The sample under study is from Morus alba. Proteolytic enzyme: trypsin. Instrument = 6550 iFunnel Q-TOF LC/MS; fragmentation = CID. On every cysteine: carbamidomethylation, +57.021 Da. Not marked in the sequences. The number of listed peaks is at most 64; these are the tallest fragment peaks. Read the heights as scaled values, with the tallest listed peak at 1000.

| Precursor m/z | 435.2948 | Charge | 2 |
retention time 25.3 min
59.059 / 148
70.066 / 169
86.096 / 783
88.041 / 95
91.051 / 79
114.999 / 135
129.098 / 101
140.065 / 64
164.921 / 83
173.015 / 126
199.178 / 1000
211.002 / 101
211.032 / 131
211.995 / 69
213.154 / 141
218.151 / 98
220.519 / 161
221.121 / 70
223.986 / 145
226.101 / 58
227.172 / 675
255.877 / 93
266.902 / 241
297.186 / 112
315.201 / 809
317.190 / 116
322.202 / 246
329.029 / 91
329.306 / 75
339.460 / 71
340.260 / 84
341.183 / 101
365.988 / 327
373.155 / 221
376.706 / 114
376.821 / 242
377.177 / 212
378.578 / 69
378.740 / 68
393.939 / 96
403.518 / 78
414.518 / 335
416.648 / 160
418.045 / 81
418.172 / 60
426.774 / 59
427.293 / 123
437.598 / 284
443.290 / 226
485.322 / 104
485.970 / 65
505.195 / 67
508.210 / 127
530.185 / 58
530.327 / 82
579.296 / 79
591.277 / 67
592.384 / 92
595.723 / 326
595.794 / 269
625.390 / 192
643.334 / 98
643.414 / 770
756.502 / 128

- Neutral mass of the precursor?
  First m/z − 1.00728, then × 2: 868.575 Da.

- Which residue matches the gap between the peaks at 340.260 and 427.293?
  Gap of 87.033 observed, consistent with residue mass 87.032 for serine (S).

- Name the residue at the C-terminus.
  It is lysine (K).

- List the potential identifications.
  LLLSKPAK [confident]

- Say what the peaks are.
  70.066 P immonium | 86.096 L/I immonium | 199.178 a_2 | 218.151 y_2 | 227.172 b_2 | 315.201 y_3 | 340.260 b_3 | 426.774 precursor-NH3²⁺ | 427.293 b_4 | 443.290 y_4 | 530.327 y_5 | 643.414 y_6 | 756.502 y_7